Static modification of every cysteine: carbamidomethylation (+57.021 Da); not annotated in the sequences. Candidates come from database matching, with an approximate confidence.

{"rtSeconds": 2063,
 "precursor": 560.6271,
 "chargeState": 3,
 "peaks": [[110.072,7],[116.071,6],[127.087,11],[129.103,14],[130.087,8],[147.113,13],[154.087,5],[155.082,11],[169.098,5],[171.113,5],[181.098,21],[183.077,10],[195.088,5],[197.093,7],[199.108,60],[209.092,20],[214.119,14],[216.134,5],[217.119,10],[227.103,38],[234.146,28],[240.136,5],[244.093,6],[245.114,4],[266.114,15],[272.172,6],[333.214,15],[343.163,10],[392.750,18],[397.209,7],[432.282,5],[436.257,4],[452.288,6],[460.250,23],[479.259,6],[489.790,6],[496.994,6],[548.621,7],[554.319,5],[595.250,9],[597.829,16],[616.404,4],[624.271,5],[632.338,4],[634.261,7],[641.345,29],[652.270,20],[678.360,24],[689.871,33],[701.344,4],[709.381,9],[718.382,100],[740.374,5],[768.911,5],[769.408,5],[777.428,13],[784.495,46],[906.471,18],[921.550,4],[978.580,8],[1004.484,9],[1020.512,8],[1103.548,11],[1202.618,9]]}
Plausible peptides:
1. [Acetyl]-TTGPSSEGHPAALVVSK 0.99
Mods: acetylation on the N-terminus
Share of listed intensity explained: 62%
Bond coverage: 13 of 16
From protein: Protein FAM234B (FAM234B, A2RU67)
Organism: Homo sapiens
Precursor neutral mass: 1678.859 Da
Matched peaks:
110.072  imm H
116.071  a1
127.087  int GP-28
129.103  y1-18
130.087  y1-17
147.113  y1
155.082  int GP
169.098  int PA
195.088  int GH
216.134  y2-18
217.119  a2
227.103  b2-18
234.146  y2
240.136  int PAA
245.114  b2
333.214  y3
343.163  int TGPS
392.750  y8^2
432.282  y4
452.288  int PAALV
460.250  y14^3
479.259  y15^3
489.790  y10^2
595.250  int PSSEGH
597.829  y12^2
616.404  y6
632.338  y13-18^2
641.345  y13^2
689.871  y14^2
709.381  y15-18^2
718.382  y15^2
768.911  y16^2
769.408  y16^2 iso1
784.495  y8
921.550  y9
978.580  y10

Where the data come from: The sample analysed here came from Homo sapiens. Proteins were digested with trypsin. For these spectra the fragmentation method was HCD.